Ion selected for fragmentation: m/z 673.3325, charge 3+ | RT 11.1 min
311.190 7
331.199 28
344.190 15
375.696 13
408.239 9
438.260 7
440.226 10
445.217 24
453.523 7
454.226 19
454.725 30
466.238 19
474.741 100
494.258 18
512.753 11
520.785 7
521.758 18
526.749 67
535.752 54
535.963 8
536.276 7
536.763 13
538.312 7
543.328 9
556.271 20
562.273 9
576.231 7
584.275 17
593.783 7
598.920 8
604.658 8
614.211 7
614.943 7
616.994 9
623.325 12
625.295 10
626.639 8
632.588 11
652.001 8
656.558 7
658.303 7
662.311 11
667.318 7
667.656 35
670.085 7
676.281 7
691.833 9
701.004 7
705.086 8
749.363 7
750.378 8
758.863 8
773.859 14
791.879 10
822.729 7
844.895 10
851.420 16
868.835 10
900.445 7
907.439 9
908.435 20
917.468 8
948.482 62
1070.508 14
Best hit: AAHRPETGSYPTQQYPSK
Conf.: 90%
Elemental formula: C88H132N26O29 | Monoisotopic mass: 2016.9654 Da | Error: +5.1 ppm | Matched intensity: 56% | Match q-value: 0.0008 | Source protein: P24 oleosin (LOC101509783, A0A1S2XJM3) | Position in protein: 12-29 | Observed mass: 2016.976 Da | Specificity: one end was not made by the enzyme
Peak annotations: 331.199 y3, 375.696 y6++, 445.217 b9-H2O++, 454.226 b9++, 466.238 y8-NH3++, 474.741 y8++, 494.258 y4, 526.749 b10-H2O++, 535.752 b10++, 556.271 y9++, 584.275 b11++, 667.318 prec-H2O+++, 667.656 prec-NH3+++, 750.378 y6, 791.879 y14++, 851.420 y7, 907.439 b9, 948.482 y8, 1070.508 b10

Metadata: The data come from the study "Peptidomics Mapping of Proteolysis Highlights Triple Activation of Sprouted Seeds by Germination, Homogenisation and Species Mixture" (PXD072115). Mass spectrometer used: timsTOF Pro.